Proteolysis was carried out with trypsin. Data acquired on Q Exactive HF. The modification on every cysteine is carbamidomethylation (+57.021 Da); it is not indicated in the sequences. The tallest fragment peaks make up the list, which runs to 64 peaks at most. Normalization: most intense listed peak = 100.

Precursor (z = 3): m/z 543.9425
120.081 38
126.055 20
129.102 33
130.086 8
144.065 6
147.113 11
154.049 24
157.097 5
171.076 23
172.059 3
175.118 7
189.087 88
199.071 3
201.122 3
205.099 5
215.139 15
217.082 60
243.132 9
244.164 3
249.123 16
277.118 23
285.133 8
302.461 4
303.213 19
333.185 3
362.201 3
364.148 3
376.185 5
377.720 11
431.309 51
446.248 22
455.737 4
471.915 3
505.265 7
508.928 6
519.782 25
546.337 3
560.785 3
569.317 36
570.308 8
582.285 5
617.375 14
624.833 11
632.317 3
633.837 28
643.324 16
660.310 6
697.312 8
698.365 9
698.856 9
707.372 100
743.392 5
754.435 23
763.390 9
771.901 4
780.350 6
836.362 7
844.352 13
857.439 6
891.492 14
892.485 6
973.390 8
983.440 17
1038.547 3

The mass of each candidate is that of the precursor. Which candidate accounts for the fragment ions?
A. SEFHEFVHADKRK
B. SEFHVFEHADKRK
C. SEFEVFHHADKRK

C: SEFEVFHHADKRK.

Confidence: 0.99
Fragment assignments: {"y1": 147.113, "y2": 303.213, "y3": 431.309, "y4": 546.337, "y5": 617.375, "y6": 754.435, "y6^2+": 377.720, "y7": 891.492, "y7^2+": 446.248, "y8": 1038.547, "y8^2+": 519.782, "y9^2+": 569.317, "y10^2+": 633.837, "y11^2+": 707.372, "y11^3+": 471.915, "y12^2+": 771.901, "b2": 217.082, "b3": 364.148, "y1-H2O": 129.102, "y1-NH3": 130.086, "y10-H2O^2+": 624.833, "y11-H2O^2+": 698.365, "y11-NH3^2+": 698.856, "b2-H2O": 199.071, "a2": 189.087, "int EF-CO": 249.123, "int EF": 277.118, "int FH": 285.133, "int FEV": 376.185, "imm. F": 120.081}
Probably co-isolated: IEM[Oxidation]DGYTNK (2+), giving b2 243.132, y3 362.201, y5 582.285, y6 697.312, y7 844.352, y8 973.390